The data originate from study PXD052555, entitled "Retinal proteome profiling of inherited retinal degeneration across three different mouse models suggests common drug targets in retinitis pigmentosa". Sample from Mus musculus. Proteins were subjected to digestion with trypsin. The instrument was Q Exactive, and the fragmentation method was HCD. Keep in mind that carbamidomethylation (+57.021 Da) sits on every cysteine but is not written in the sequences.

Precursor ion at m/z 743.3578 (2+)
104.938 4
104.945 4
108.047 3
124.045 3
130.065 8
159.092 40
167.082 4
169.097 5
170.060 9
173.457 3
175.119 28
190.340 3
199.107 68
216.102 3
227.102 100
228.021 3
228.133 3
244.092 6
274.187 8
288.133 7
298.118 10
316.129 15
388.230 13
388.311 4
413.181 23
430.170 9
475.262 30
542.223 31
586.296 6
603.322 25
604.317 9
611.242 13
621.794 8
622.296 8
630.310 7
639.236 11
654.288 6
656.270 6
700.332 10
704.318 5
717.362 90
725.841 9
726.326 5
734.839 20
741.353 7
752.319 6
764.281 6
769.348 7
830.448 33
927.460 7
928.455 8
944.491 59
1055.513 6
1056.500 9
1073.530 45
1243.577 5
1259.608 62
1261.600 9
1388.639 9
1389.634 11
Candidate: PEWENLNQSNVR [99%]
Chemical formula: C63H96N20O22
Share of listed intensity explained: 86%
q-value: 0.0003
Source protein: Solute carrier family 12 member 5 (Slc12a5, Q91V14)
Location: 1059-1070
Organism: Mus musculus
Interpreted peaks:
175.119	y1 +R
274.187	y2 +V
388.230	y3 +N
475.262	y4 +S
603.322	y5 +Q
717.362	y6 +N
830.448	y7 +L
944.491	y8 +N
1073.530	y9 +E
1259.608	y10 +W
630.310	y10^2
1388.639	y11 +E
227.102	b2 +PE
413.181	b3 +W
542.223	b4 +E
656.270	b5 +N
769.348	b6 +L
586.296	y5-17
700.332	y6-17
927.460	y8-17
1055.513	y9-18
1056.500	y9-17
621.794	y10-17^2
639.236	b5-17
752.319	b6-17
199.107	a2
741.353	a6
734.839	precursor-17^2
228.133	internal-NL
244.092	internal-EN
288.133	internal-EW-28
298.118	internal-EW-18
316.129	internal-EW
430.170	internal-WEN
159.092	imm W
622.296	y10-17^2 isotope
1389.634	y11 isotope